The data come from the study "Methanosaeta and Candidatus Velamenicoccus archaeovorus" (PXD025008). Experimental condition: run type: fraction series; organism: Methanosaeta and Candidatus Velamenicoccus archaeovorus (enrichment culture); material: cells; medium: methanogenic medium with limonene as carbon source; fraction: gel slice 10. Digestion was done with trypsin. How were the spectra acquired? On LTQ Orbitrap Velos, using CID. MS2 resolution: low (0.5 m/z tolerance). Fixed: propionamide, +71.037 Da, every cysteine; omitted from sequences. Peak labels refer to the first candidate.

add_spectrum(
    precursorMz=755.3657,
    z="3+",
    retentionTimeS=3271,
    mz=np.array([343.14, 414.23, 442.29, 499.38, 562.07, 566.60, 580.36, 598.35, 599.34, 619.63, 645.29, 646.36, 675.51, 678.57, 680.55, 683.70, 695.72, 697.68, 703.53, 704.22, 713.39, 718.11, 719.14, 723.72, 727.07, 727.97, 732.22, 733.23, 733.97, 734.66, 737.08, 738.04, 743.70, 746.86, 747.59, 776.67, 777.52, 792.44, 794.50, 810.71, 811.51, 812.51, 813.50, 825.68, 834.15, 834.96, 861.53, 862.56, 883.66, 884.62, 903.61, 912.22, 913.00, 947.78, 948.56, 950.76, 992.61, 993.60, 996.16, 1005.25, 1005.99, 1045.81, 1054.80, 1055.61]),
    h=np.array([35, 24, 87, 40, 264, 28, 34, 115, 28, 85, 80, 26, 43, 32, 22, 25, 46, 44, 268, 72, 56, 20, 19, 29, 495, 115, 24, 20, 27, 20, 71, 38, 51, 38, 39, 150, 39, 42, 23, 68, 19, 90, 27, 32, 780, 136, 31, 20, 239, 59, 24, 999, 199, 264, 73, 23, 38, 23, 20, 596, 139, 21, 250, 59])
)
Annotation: 645.29 y5, 792.44 y6, 678.57 y11++, 727.07 y12++, 776.67 y13++, 834.15 y14++, 883.66 y15++, 912.22 y16++, 947.78 y17++, 1005.25 y18++, 1054.80 y19++, 703.53 y19+++, 442.29 b5, 499.38 b6, 598.35 b7, 713.39 b8, 812.51 b9, 680.55 b14++, 580.36 b7-H2O, 794.50 b9-H2O, 599.34 b7 M+1, 646.36 y5 M+1, 813.50 b9 M+1
Proposed sequence: GVVDAGVDVPHSPEIFPDEER (confidence 0.99)
Mods: none; Molecular formula: C99H150N26O35; Calculated mass: 2263.0757 Da; Mass error: -0.2 ppm; Matched intensity: 68%; Backbone bonds with an ion: 12 of 20; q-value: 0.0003; Neutral mass: 2263.075 Da; Residues whose order the peaks leave open: G1-V2, H11-E14, P17-R21